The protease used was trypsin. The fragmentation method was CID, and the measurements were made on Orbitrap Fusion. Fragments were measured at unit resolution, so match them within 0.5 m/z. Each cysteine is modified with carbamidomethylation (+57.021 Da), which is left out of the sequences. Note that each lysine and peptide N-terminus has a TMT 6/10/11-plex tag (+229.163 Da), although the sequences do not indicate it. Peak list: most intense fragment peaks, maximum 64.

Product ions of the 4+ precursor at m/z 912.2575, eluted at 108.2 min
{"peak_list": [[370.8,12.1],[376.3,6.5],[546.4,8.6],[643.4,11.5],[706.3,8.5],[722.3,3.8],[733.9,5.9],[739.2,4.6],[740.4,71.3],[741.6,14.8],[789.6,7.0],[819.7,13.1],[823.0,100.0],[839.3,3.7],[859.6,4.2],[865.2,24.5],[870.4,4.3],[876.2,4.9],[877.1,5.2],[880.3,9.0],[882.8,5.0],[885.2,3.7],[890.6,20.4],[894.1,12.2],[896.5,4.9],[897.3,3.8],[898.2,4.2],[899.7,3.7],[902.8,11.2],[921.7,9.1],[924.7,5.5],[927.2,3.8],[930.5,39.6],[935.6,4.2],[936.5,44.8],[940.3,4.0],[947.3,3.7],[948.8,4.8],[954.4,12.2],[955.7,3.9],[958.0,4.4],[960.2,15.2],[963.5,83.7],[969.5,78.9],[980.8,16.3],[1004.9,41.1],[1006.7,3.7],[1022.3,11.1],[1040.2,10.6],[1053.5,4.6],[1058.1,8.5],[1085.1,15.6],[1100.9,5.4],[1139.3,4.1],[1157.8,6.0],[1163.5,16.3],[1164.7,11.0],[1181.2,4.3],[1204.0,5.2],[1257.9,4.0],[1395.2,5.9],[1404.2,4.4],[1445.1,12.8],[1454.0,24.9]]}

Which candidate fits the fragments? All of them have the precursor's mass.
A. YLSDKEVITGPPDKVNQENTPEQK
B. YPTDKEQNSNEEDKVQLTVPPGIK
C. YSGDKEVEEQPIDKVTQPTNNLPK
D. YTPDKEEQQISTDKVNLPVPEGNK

Answer B: YPTDKEQNSNEEDKVQLTVPPGIK. Matched fragment ions of the b and y series: 4 for A, 24 for B, 3 for C and 8 for D.

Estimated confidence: very high, 99%
What each peak is:
370.8	y5++
376.3	y1
546.4	y3
643.4	y4
706.3	b4
740.4	y5
741.6	y5 iso1
819.7	y11++
865.2	b16+++
877.1	y12++
902.8	b17+++
936.5	b18+++
969.5	b19+++
1004.9	b13++
1395.2	b18-H2O++
1404.2	b18++
1445.1	b19-H2O++ or b19-NH3++
1454.0	b19++